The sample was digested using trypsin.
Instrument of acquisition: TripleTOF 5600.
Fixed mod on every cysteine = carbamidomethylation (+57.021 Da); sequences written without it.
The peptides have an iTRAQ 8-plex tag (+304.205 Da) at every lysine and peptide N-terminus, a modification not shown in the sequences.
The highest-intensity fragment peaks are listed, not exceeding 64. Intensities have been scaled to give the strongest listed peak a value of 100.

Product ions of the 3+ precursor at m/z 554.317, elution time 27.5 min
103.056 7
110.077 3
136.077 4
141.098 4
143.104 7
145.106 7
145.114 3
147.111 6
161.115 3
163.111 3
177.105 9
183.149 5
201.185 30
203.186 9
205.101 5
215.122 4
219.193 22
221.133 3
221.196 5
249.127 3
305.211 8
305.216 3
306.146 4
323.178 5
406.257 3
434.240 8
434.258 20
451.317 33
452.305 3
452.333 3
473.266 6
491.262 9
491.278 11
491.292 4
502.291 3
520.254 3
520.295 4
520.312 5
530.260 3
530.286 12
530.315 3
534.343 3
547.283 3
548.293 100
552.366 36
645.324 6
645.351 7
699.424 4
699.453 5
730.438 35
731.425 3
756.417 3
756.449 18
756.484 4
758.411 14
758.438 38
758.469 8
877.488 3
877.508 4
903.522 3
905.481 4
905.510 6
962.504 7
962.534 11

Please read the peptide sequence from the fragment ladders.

The precursor ion at m/z 554.317 carries charge 3+, so its neutral mass is 1659.929 Da.

From a start of water plus a proton (19.018), the y ions read from the C-terminal end:
y1 451.317: +432.299 = K(+304.21)
y2 552.366: +101.049 = T
y3 699.424: +147.058 = F
y4 756.449: +57.025 = G
y5 903.522: +147.073 = F
Taking the last y ion from MH+ leaves 757.41 = a gap that this step does not resolve

b ladder, read from the N-terminal end, beginning with a proton (1.007):
b1 434.258: +433.251 = E with the terminal +304.21
b2 491.278: +57.020 = G
b3 548.293: +57.015 = G
b4 645.351: +97.058 = P
b5 758.438: +113.087 = L/I
b6 905.510: +147.072 = F
b7 962.534: +57.024 = G
From the final b ion to the whole peptide (MH+ minus water): 680.39 = a gap that this step does not resolve

Result: EGGPLFGFTK, 1659.945 Da (calculated). The masses do not tell L from I, so that choice is not read from the ladders.

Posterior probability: 99%
Ions assigned: 451.317 [y1], 552.366 [y2], 699.424 [y3], 756.449 [y4], 903.522 [y5], 434.258 [b1], 491.278 [b2], 548.293 [b3], 645.351 [b4], 758.438 [b5], 905.510 [b6], 962.534 [b7], 473.266 [b2-H2O], 530.286 [b3-H2O], 406.257 [a1], 520.295 [a3], 730.438 [a5], 877.508 [a6], 306.146 [internal GFT], 305.211 [whole tag]